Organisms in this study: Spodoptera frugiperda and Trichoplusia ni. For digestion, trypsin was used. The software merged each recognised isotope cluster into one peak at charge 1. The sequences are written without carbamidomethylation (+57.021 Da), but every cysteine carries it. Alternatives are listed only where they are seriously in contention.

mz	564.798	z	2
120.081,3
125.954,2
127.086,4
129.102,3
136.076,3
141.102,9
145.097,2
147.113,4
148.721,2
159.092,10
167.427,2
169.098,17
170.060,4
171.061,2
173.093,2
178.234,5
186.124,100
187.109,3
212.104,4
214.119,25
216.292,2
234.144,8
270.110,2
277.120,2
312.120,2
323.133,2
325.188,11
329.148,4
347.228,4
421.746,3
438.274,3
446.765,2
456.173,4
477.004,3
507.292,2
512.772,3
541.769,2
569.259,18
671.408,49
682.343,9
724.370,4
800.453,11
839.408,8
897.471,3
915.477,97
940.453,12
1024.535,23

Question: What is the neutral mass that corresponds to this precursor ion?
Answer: By the relation M = (m/z − 1.00728) × 2, M is 1127.581 Da.

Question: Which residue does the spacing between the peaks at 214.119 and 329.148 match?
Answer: The interval measures 115.029 and matches aspartate (D), residue mass 115.027.

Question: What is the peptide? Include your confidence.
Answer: NVDEPNLISK, firm, 99%

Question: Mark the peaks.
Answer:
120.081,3 n/a
125.954,2 n/a
127.086,4 n/a
129.102,3 y1-H2O+
136.076,3 n/a
141.102,9 n/a
145.097,2 n/a
147.113,4 y1+
148.721,2 n/a
159.092,10 n/a
167.427,2 n/a
169.098,17 n/a
170.060,4 n/a
171.061,2 n/a
173.093,2 n/a
178.234,5 n/a
186.124,100 a2+
187.109,3 n/a
212.104,4 int(PN)
214.119,25 b2+
216.292,2 n/a
234.144,8 y2+
270.110,2 n/a
277.120,2 n/a
312.120,2 b3-NH3+
323.133,2 n/a
325.188,11 int(PNL)
329.148,4 b3+
347.228,4 y3+
421.746,3 n/a
438.274,3 int(PNLI)
446.765,2 n/a
456.173,4 int(DEPN)
477.004,3 n/a
507.292,2 n/a
512.772,3 n/a
541.769,2 n/a
569.259,18 n/a
671.408,49 y6+
682.343,9 n/a
724.370,4 n/a
800.453,11 y7+
839.408,8 n/a
897.471,3 y8-H2O+
915.477,97 y8+
940.453,12 n/a
1024.535,23 n/a